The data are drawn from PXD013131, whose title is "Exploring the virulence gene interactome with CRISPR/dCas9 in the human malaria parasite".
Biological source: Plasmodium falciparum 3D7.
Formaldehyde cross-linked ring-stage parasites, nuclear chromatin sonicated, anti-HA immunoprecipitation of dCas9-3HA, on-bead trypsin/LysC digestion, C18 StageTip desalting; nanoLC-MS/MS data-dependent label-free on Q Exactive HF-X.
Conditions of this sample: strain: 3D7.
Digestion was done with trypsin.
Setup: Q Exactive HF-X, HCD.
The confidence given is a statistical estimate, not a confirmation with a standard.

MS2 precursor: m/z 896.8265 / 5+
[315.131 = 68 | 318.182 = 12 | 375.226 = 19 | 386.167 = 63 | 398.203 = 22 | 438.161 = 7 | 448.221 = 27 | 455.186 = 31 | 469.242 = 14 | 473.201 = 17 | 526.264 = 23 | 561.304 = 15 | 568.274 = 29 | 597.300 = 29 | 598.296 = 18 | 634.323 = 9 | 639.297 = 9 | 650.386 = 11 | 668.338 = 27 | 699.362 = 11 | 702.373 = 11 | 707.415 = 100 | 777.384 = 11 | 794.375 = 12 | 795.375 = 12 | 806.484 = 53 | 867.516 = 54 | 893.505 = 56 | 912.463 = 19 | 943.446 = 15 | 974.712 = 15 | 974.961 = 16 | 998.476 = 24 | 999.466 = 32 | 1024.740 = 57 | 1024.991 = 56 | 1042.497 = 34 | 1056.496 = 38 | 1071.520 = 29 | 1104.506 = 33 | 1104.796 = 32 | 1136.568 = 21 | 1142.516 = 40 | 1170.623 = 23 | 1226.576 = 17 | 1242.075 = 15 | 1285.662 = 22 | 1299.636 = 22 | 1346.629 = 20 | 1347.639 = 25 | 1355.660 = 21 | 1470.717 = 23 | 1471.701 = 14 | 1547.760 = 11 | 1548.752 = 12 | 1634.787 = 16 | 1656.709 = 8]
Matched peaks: 375.226 (y3 +DIK), 650.386 (y5 +FK), 707.415 (y6 +G), 806.484 (y7 +V), 893.505 (y8 +S), 1170.623 (y10 +NY), 1285.662 (y11 +D), 1547.760 (y13 +YV), 1634.787 (y14 +S), 1242.075 (y21^2), 1042.497 (y26^3), 315.131 (b3 +(+42.01)-ASN), 386.167 (b4 +A), 473.201 (b5 +S), 699.362 (b7 +LL), 912.463 (b9 +NV), 1355.660 (b13), 1470.717 (b14 +D), 999.466 (b18^2), 1056.496 (b19^2 +N), 634.323 (y11-H2O^2), 455.186 (b5-H2O), 568.274 (b6-H2O), 1346.629 (b24-NH3^2), 448.221 (int. GFKD), 1548.752 (y13 iso1)
Top hit: (+42.01)-ASNASLLNVKGEEDYHNLNSFFESHSYVDNYSVGFKDIK
Posterior probability: 0.90
Other contenders: none
PTMs: acetylation on the N-terminus; Molecular formula: C200H291N51O67; Mass error: +0.7 ppm; Matched intensity: 53%; Bond coverage: 18 of 38